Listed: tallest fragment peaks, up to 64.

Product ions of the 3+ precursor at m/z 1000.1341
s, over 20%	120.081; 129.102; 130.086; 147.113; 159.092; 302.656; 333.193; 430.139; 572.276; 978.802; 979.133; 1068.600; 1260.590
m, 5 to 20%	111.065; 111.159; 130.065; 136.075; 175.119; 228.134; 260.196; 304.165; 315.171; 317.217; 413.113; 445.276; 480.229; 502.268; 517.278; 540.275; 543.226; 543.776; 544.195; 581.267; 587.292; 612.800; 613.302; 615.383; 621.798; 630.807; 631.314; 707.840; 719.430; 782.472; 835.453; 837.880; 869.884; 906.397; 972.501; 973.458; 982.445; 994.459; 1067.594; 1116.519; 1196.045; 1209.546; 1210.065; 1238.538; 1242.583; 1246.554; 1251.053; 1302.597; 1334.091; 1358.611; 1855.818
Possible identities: {"VGFVFREHNSSPGYYDGRYWTM(ox)WK": 0.99}
Modified residues: oxidation on M22
Formula: C140H188N36O37S
Matched intensity: 51%
Backbone bonds with an ion: 13 of 23
Precursor neutral mass: 2997.380 Da
Annotated peaks:
- 120.081: imm F
- 129.102: a(2)
- 130.086: y(1)-NH3
- 136.075: imm Y
- 147.113: y(1)
- 159.092: imm W
- 304.165: b(3)
- 333.193: y(2)
- 480.229: y(3)
- 517.278: y(4)-CH4SO
- 540.275: y(8)-CH4SO^2
- 543.776: b(9)^2
- 572.276: y(8)^2
- 581.267: y(4)
- 587.292: b(10)^2
- 621.798: b(11)-H2O^2
- 630.807: b(11)^2
- 631.314: b(11)^2 M+1
- 707.840: b(13)^2
- 835.453: b(7)
- 837.880: y(13)-CH4SO^2
- 869.884: y(13)^2
- 972.501: b(8)
- 994.459: p-NH3^3
- 1116.519: b(19)^2
- 1209.546: b(20)^2
- 1242.583: b(11)-H2O
- 1251.053: b(21)-H2O^2
- 1260.590: b(11)
- 1855.818: b(16)

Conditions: The sample was obtained from Brachypodium distachyon. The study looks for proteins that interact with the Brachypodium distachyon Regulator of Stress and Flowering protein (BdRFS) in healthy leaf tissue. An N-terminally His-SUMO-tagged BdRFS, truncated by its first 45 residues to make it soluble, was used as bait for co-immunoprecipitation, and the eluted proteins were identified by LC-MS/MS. The sample: material: leaf; health: healthy; extract: co-immunoprecipitation eluate, in-gel trypsin digest. Protease used: trypsin. Data were collected with HCD fragmentation on Q Exactive HF.